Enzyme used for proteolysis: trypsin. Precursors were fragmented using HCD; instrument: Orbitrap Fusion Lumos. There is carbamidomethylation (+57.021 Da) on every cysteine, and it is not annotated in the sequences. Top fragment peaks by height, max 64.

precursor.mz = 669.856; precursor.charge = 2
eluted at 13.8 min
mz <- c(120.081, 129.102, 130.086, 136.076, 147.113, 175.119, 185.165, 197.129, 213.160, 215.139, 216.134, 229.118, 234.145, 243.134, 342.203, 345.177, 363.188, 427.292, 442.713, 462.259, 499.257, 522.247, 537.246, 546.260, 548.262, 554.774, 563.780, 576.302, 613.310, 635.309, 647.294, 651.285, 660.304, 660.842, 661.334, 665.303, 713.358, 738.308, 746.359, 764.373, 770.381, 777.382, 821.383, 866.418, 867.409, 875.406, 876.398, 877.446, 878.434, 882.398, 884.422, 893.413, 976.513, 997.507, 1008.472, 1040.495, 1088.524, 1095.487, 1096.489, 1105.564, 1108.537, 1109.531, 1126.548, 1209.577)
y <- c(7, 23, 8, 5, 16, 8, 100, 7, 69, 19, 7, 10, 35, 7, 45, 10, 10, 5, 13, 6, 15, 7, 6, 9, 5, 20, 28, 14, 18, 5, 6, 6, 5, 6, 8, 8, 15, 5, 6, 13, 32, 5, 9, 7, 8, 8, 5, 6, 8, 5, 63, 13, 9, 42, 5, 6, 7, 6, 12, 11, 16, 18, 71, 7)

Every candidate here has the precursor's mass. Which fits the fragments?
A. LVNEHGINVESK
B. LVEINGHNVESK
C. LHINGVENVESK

B. Totals of matched b and y ions: 12 for A, 19 for B and 9 for C.

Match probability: 0.99
Fragment ions: y1-H2O = 129.102; y1-NH3 = 130.086; y1 = 147.113; a2 = 185.165; b2 = 213.160; int(EI-CO) = 215.139; y2-H2O = 216.134; int(VE) = 229.118; y2 = 234.145; int(EI) = 243.134; b3 = 342.203; y3-H2O = 345.177; y3 = 363.188; y8++ = 442.713; y4 = 462.259; y9++ = 499.257; y10-H2O++ = 554.774; y10++ = 563.780; y5 = 576.302; y11++ = 613.310; y6 = 713.358; y7 = 770.381; y8-H2O = 866.418; b8 = 877.446; y8 = 884.422; b9 = 976.513; y9 = 997.507; b10 = 1105.564; y10-H2O = 1108.537; y10-NH3 = 1109.531; y10 = 1126.548